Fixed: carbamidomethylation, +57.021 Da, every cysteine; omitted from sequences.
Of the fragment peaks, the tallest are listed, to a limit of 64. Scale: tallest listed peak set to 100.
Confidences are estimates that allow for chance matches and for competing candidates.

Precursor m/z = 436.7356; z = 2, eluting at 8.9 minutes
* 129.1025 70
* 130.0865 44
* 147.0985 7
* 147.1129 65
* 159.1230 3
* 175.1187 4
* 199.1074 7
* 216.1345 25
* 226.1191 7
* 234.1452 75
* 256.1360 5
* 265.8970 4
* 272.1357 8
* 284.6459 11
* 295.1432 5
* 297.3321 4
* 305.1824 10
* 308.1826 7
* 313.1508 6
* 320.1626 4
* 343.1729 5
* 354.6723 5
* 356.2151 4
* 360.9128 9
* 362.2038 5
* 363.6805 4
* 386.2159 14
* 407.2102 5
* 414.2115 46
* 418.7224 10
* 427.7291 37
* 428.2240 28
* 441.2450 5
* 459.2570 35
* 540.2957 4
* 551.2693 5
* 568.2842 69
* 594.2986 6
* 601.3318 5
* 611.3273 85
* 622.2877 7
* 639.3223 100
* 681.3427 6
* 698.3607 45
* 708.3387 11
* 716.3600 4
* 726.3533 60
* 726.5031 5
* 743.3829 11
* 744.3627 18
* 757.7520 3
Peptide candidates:
  RDAAPGASK (prob. 0.90)
Calculated mass: 871.4512 Da
Explained intensity: 87%
Bond coverage: 8 of 8
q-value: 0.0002
Taxon: Homo sapiens
Residues whose order the peaks leave open: none
Ion assignments: y1 +K = 147.1129; y2 +S = 234.1452; y3 +A = 305.1824; y4 +G = 362.2038; y5 +P = 459.2570; y7 +AA = 601.3318; y8 +D = 716.3600; b2 +RD = 272.1357; b3 +A = 343.1729; b4 +A = 414.2115; b5²⁺ +P = 256.1360; b6 +G = 568.2842; b6²⁺ = 284.6459; b7 +A = 639.3223; b7²⁺ = 320.1626; b8 +S = 726.3533; b8²⁺ = 363.6805; y1-H2O = 129.1025; y1-NH3 = 130.0865; y2-H2O = 216.1345; y5-H2O = 441.2450; b8-H2O = 708.3387; b8-H2O²⁺ = 354.6723; a4 = 386.2159; a7 = 611.3273; a8 = 698.3607; precursor-H2O²⁺ = 427.7291; precursor-NH3²⁺ = 428.2240; internal-APG = 226.1191; internal-PGAS = 313.1508

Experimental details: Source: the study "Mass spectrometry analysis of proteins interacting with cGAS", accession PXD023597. Origin (species): Homo sapiens. Recorded for this sample: strain: HEK293A; material: cell lysate immunoprecipitate; extract: S-protein agarose pull-down, SDS-PAGE gel slices, trypsin digest. Protein cleavage by trypsin. Instrument and fragmentation method: LTQ Orbitrap Elite, HCD.